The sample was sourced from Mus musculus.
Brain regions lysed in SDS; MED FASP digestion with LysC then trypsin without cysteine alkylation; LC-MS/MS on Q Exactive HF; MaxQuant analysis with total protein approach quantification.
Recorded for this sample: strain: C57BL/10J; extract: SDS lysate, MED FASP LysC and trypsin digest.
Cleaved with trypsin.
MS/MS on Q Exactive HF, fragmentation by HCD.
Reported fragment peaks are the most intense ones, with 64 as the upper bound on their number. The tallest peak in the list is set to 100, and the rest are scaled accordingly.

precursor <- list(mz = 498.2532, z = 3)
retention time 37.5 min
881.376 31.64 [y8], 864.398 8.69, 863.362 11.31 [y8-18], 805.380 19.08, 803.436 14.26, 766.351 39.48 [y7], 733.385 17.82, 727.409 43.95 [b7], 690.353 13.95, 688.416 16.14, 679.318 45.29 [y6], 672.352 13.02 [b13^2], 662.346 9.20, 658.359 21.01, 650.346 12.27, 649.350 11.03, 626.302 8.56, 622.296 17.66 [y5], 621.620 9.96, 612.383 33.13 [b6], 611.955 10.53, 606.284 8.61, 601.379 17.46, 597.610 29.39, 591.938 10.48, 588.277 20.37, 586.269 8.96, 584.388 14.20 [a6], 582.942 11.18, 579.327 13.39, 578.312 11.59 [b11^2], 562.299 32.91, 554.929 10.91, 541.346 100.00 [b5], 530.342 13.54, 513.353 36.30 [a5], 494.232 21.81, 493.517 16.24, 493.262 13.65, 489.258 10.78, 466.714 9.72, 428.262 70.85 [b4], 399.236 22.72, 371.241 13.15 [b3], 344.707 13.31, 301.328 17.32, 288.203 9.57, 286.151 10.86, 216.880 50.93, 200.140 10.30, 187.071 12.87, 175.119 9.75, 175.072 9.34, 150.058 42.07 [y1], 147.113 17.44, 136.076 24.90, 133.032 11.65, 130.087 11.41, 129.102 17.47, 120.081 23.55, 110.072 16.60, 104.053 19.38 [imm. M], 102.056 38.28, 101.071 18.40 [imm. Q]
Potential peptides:
1. RTLGLADSGQRSTM | highly likely
Molecular formula: C59H105N21O22S
Intensity explained: 43%
Bonds covered: 9 of 13
Neutral mass: 1491.738 Da
Stretches of unproven order: R1-L3, Q10-R11, S12-T13